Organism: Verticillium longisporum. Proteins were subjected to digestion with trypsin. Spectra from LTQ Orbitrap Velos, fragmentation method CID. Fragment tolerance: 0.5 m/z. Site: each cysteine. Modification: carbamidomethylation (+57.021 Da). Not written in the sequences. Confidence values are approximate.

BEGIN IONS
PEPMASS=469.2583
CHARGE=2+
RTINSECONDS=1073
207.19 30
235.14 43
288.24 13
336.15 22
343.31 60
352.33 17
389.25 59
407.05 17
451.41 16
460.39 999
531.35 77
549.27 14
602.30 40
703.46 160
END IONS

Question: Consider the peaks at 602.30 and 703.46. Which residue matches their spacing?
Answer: Subtraction gives 101.16, which matches the residue mass of threonine (T) (101.05).

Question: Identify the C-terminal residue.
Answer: R, that is, arginine.

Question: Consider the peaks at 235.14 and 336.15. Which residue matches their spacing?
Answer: Here the gap is 101.01, a match for threonine (T) with its residue mass of 101.05.

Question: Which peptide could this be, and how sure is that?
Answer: YATAAATIR
Chance of being right: 0.99

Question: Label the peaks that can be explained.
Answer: y2 at 288.24, y6 at 602.30, y7 at 703.46, b2 at 235.14, b3 at 336.15, b6 at 549.27, y7-H2O++ at 343.31, a2 at 207.19

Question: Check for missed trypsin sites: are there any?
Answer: None.

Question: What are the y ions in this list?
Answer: y2, y6 and y7.

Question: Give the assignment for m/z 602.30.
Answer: The peak at m/z 602.30 is the ion y6, which here means the last 6 residues (AAATIR), charge 1+.

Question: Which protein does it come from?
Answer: Unsaturated rhamnogalacturonyl hydrolase YteR like protein (HYQ45_007231, A0A8I2ZMJ0), residues 145 to 153; it is shared, with other genes numbering 7.